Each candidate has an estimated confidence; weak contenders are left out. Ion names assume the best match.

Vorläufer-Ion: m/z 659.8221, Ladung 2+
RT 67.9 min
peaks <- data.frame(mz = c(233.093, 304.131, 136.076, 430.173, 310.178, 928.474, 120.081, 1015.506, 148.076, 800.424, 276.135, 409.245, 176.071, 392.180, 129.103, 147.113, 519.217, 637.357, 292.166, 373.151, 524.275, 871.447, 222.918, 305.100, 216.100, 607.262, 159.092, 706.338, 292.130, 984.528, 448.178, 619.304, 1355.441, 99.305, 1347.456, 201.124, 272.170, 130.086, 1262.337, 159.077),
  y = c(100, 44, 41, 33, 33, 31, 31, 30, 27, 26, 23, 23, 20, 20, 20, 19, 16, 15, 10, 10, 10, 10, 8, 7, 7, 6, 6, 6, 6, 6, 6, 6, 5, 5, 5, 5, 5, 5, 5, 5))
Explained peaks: 147.113 y1, 310.178 y2, 409.245 y3, 524.275 y4, 637.357 y5, 800.424 y6, 871.447 y7, 928.474 y8, 1015.506 y9, 176.071 b1, 233.093 b2, 304.131 b3, 448.178 b5, 519.217 b6, 129.103 y1-H2O, 130.086 y1-NH3, 292.166 y2-H2O, 373.151 b4-H2O, 430.173 b5-H2O, 148.076 a1, 276.135 a3, 159.077 internal AS, 216.100 internal GAS, 292.130 internal GAY, 392.180 internal YLD, 120.081 immonium F, 136.076 immonium Y
Suggested sequence: (fo)-FGASGAYLDVYK, probability 90%
PTMs: formylation on the N-terminus
Precursor error: +4.2 ppm
Explained intensity: 89%
Bond coverage: 11 of 11
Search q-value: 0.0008
Protein match: Transketolase (SMACR_04018, A0A8S8ZPE7)
Location: 637-648
Taxon: Sordaria macrospora
Residues the ladder does not order: none

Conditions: The sample material stems from Sordaria macrospora. The protease here was trypsin. MS2 spectra: HCD, acquired on Q Exactive HF.